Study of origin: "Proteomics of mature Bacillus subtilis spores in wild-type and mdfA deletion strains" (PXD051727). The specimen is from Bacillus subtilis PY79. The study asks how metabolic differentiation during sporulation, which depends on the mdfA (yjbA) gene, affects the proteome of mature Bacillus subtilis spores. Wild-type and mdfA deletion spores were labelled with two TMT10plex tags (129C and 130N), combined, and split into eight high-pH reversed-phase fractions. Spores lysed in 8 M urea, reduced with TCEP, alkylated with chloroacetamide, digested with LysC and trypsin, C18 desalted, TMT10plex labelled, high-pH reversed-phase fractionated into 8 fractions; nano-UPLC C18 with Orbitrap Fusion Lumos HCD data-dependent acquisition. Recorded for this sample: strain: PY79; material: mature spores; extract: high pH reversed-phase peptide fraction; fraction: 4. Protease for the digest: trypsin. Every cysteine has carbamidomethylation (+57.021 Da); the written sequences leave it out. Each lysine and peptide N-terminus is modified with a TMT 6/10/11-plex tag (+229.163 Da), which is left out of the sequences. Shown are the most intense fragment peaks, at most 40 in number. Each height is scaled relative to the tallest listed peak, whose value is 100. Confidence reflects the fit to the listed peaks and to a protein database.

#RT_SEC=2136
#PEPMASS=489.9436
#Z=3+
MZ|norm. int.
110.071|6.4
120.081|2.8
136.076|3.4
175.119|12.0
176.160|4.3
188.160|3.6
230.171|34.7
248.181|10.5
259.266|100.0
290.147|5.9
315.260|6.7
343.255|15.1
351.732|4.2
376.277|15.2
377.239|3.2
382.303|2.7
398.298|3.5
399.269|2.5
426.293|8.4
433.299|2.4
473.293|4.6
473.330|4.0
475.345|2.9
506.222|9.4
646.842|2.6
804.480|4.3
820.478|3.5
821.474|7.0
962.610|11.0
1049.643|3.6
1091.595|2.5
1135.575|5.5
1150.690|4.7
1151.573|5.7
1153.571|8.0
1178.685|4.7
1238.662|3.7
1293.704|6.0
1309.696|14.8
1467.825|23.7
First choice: FLKDSEDR
Probability correct: 99%
Theoretical neutral mass: 1466.8135 Da; Error: -3.1 ppm; Intensity explained: 34%; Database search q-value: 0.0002; Observed mass: 1466.809 Da
Fragment annotation:
- 120.081: Imm-F
- 175.119: y1
- 230.171: cleaved tag
- 290.147: y2
- 377.239: b1
- 473.293: b4-17^2
- 506.222: y4
- 962.610: b4
- 1049.643: b5
- 1091.595: y7
- 1150.690: a6
- 1178.685: b6
- 1293.704: b7
- 1467.825: precursor